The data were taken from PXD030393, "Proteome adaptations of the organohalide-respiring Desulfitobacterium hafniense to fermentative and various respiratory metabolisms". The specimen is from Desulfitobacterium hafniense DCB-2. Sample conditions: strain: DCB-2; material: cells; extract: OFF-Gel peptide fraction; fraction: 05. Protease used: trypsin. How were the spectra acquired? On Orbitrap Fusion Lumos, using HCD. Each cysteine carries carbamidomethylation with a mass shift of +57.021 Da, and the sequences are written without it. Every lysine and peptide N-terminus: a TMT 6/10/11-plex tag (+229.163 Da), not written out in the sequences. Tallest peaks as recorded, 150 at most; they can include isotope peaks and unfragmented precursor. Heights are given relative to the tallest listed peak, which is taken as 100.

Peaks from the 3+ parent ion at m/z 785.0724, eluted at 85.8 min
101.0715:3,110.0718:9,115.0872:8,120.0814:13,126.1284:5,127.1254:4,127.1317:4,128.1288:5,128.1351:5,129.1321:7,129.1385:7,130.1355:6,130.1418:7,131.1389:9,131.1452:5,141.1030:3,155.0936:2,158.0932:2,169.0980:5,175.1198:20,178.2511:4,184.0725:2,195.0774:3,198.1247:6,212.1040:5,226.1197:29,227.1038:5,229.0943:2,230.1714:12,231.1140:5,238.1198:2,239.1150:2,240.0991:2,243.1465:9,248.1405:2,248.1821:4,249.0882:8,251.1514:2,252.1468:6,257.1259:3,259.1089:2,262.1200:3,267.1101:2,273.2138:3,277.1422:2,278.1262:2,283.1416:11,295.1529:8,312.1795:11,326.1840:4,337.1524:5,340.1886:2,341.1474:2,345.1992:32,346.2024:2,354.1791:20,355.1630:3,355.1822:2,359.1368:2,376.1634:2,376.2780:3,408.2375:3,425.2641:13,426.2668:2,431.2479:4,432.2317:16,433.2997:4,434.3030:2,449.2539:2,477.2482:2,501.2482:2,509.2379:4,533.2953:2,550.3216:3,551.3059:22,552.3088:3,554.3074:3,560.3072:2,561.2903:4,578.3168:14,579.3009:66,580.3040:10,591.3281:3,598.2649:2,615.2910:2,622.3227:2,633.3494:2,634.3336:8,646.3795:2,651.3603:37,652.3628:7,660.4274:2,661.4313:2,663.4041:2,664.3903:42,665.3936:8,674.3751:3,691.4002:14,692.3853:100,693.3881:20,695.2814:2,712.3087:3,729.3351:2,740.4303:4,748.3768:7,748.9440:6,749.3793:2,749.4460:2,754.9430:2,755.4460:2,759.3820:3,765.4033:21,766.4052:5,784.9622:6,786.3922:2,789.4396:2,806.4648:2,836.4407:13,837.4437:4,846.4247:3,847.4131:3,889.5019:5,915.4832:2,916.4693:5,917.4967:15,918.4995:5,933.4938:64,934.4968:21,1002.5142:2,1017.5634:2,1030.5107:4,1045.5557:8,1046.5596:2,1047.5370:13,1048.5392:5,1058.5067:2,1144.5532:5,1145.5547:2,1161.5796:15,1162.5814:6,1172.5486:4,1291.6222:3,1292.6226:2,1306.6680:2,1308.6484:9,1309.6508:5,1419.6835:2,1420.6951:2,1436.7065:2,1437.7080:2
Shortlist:
#1 N[+0.9840]SFIPQQFNNPANPEIHR: 99%
Molecular formula: C102[13C]4H158N29[15N]O31 | Monoisotopic mass: 2352.1814 Da | Mass error: +5.9 ppm | Cleavages seen: 17 of 17 | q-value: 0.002 | Protein match: cysteine synthase (Dhaf_1149, B8G0Z3) | Protein positions: 141-158 | Species: Desulfitobacterium hafniense | Precursor neutral mass: 2352.195 Da | Stretches of unproven order: none
Explained peaks: y1+ 175.12, y2+ 312.18, y3+ 425.26, y4+ 554.31, y5+ 651.36, y5++ 326.18, y6+ 765.40, y7+ 836.44, y8+ 933.49, y9+ 1047.54, y10+ 1161.58, y11+ 1308.65, y12+ 1436.71, b1+ 345.20, b2+ 432.23, b3+ 579.30, b4+ 692.39, b5+ 789.44, b6+ 917.50, b7+ 1045.56, b9+ 1306.67, y1-NH3+ 158.09, y2-NH3+ 295.15, y3-NH3+ 408.24, y5-H2O+ 633.35, y5-NH3+ 634.33, y6-NH3+ 748.38, y8-H2O+ 915.48, y8-NH3+ 916.47, y9-NH3+ 1030.51, y10-NH3+ 1144.55, y11-NH3+ 1291.62, y12-NH3+ 1419.68, b3-H2O+ 561.29, b4-H2O+ 674.38, a3+ 551.31, a4+ 664.39, a6+ 889.50, a7+ 1017.56, internal-PA-CO 141.10, internal-PA 169.10, internal-PQ-CO 198.12, internal-NP 212.10, internal-PQ 226.12, internal-PE 227.10, internal-NN 229.09, internal-IH 251.15, internal-QQ 257.13, internal-FN 262.12, internal-NPA 283.14, internal-PEI 340.19, internal-NPE 341.15, internal-PQQ 354.18, internal-FNN 376.16, internal-PEIH 477.25, internal-PQQF 501.25, internal-PANPE 509.24, internal-PQQFN 615.29, internal-PANPEI 622.32, internal-PQQFNN 729.34, immonium Q 101.07, immonium H 110.07, immonium F 120.08, intact tag 230.17, tag reporter 126.13, tag reporter 127.13, tag reporter 127.13, tag reporter 128.13, tag reporter 128.14, tag reporter 129.13, tag reporter 129.14, tag reporter 130.14, tag reporter 130.14, tag reporter 131.14, tag reporter 131.15, b1+ isotope 346.20, internal-PQQ isotope 355.18, y3+ isotope 426.27, a3+ isotope 552.31, b3+ isotope 580.30, y5+ isotope 652.36, a4+ isotope 665.39, b4+ isotope 693.39, y6-NH3+ isotope 749.38, y6+ isotope 766.41, y7+ isotope 837.44, b6+ isotope 918.50, y8+ isotope 934.50, b7+ isotope 1046.56, y9+ isotope 1048.54, y10-NH3+ isotope 1145.55, y10+ isotope 1162.58, y11-NH3+ isotope 1292.62, y11+ isotope 1309.65, y12-NH3+ isotope 1420.70, y12+ isotope 1437.71